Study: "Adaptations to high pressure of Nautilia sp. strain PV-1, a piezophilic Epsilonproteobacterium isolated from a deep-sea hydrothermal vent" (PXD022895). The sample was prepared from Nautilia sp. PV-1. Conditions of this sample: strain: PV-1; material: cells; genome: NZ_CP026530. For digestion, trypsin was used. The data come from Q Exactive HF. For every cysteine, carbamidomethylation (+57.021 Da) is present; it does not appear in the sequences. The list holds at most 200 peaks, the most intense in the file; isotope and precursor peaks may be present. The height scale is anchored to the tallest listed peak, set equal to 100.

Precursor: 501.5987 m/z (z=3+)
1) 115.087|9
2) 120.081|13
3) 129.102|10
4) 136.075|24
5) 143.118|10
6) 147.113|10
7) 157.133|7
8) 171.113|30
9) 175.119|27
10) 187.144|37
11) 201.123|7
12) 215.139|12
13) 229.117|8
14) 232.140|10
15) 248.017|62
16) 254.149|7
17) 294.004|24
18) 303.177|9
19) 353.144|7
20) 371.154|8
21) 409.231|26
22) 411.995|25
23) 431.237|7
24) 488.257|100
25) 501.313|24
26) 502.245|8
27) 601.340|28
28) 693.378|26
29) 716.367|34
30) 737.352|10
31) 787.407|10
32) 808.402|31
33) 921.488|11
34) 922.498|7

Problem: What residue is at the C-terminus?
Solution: Arginine, written R.

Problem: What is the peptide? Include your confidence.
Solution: TLESATLADLGQAGR, confident

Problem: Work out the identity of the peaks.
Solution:
ion	m/z
y_1	175.119
y_2	232.140
y_3	303.177
y_4	431.237
y_5	488.257
y_6	601.340
y_7	716.367
b_2	215.139
a_2	187.144
internal-LG-28	143.118
internal-LG	171.113
internal-DL-28	201.123
internal-DL	229.117